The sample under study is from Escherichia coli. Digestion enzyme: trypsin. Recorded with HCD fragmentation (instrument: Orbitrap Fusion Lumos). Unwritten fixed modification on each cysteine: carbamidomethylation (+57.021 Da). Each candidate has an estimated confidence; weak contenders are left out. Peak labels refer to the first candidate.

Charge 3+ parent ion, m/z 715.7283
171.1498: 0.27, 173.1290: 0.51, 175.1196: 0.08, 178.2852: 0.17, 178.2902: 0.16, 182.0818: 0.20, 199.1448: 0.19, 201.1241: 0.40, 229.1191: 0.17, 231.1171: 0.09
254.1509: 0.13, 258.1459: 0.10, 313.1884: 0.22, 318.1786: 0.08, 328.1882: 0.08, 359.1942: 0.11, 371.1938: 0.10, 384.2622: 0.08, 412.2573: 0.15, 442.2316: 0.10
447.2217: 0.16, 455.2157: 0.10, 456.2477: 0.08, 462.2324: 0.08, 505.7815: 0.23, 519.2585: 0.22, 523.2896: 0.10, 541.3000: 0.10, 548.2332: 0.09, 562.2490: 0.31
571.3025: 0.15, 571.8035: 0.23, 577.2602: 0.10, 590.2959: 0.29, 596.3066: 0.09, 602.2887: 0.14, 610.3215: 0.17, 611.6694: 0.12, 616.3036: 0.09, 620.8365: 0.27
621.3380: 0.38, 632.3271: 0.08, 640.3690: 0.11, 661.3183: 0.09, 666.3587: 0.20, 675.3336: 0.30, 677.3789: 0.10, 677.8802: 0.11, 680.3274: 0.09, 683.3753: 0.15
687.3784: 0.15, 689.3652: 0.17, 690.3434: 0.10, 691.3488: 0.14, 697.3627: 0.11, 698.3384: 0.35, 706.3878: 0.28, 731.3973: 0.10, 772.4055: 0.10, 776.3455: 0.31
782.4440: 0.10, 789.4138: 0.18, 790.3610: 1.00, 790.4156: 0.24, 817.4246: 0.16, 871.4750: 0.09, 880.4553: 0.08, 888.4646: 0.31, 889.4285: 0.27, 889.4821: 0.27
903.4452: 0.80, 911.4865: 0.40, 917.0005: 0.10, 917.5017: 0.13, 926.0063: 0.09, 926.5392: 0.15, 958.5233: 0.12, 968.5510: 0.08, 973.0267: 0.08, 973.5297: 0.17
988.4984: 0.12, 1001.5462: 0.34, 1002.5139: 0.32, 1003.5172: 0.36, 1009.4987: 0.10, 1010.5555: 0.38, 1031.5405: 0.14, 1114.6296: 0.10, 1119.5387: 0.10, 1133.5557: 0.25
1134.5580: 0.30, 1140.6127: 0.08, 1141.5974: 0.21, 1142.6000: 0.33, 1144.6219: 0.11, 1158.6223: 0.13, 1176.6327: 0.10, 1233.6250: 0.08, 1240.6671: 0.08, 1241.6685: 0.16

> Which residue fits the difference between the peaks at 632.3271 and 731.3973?
The step is 99.0702; valine (V) has residue mass 99.0684 and matches it.

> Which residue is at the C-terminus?
Y (tyrosine).

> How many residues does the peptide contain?
The peptide has 21 residues.

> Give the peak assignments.
| m/z | ion |
|---|---|
| 182.0818 | y1 +Y |
| 519.2585 | y4 +SHI |
| 590.2959 | y5 +A |
| 689.3652 | y6 +V |
| 817.4246 | y7 +Q |
| 888.4646 | y8 +A |
| 1001.5462 | y9 +I |
| 1114.6296 | y10 +I |
| 973.0267 | y19^2 |
| 201.1241 | b2 +SI |
| 632.3271 | b7 |
| 731.3973 | b8 +V |
| 1031.5405 | b11 +TAQ |
| 1144.6219 | b12 +I |
| 926.0063 | b19^2 |
| 371.1938 | b4-H2O |
| 442.2316 | b5-H2O |
| 917.0005 | b19-H2O^2 |
| 917.5017 | b19-NH3^2 |
| 173.1290 | a2 |
| 258.1459 | internal-VAS |
| 313.1884 | internal-AQI |
| 412.2573 | internal-IAQV |
| 973.5297 | y19^2+i |

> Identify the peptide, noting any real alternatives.
SISTATAVTAQIIAQVASHIY (almost certain)

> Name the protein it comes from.
Anaerobic ribonucleoside-triphosphate reductase (nrdD, P28903), residues 200 to 220.